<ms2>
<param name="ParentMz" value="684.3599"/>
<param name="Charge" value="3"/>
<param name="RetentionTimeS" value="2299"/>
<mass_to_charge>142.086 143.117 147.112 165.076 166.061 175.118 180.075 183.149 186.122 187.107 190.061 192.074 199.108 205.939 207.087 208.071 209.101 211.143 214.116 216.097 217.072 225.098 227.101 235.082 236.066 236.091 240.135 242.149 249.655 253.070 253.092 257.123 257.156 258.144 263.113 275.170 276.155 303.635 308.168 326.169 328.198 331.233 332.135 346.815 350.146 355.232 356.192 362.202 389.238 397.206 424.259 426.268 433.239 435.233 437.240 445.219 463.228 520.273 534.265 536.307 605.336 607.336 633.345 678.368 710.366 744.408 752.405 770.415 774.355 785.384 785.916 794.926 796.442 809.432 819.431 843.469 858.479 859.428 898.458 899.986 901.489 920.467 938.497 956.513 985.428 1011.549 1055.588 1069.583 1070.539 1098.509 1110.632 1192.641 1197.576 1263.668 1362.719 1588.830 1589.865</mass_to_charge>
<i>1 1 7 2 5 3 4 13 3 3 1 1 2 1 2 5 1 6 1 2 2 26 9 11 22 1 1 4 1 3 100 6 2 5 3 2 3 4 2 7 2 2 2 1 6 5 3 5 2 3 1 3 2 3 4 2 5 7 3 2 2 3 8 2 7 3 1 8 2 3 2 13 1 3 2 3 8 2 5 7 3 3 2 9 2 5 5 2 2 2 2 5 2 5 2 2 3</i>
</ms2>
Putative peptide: DHPLPEVAHVK(cm)HLSASQK
Est. probability: 75%
Other candidates: something else (confidence 25%)
Assigned peaks:
147.112,y1
183.149,PL-CO internal
199.108,PE-CO internal
209.101,AH internal
211.143,PL internal
216.097,SQ internal
225.098,a2
227.101,PE internal
235.082,b2-H2O
253.092,b2
258.144,y2-NH3
275.170,y2
308.168,VAH internal
326.169,PEV internal
332.135,b3-H2O
350.146,b3
362.202,y3
397.206,PEVA internal
433.239,y4
435.233,a4
437.240,PLPE internal
445.219,b4-H2O
463.228,b4
520.273,y5
534.265,PEVAH internal
536.307,PLPEV internal
752.405,y7-H2O
770.415,y7
785.916,y14-H2O(2+)
794.926,y14(2+)
859.428,b8
899.986,y16(2+)
938.497,y8-H2O
956.513,y8
1055.588,y9
1192.641,y10
1263.668,y11
1588.830,y14

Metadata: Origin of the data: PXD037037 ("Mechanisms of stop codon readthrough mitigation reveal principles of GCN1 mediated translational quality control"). Species in the dataset: Caenorhabditis elegans and Homo sapiens. Digestion: trypsin. The fragmentation method was HCD, and the measurements were made on Q Exactive HF.